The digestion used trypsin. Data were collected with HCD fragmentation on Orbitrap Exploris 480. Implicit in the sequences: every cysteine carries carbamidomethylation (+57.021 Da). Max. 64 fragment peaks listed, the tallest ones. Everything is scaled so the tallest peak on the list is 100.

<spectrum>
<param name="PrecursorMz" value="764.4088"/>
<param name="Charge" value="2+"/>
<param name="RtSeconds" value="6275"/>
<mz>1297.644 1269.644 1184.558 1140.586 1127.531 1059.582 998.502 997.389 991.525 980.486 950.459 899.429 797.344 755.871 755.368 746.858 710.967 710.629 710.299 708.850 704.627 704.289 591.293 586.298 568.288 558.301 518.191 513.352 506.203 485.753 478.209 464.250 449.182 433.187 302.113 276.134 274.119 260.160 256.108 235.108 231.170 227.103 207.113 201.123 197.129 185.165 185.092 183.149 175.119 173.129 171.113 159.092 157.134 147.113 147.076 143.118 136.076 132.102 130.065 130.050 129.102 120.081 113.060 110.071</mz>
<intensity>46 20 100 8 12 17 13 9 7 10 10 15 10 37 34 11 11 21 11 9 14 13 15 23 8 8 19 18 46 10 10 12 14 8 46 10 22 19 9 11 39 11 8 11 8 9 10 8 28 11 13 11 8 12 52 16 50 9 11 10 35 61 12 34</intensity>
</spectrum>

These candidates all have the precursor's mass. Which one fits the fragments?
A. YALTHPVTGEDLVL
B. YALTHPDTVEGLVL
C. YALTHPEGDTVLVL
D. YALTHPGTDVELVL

Candidate B.

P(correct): 0.99
Marked peaks:
Imm-H: 110.071
y1: 132.102
Imm-Y: 136.076
a2: 207.113
y2: 231.170
b2: 235.108
a5: 558.301
b5-18: 568.288
b5: 586.298
b8: 899.429
b9-18: 980.486
b9: 998.502
b10: 1127.531
b11: 1184.558
a12: 1269.644
b12: 1297.644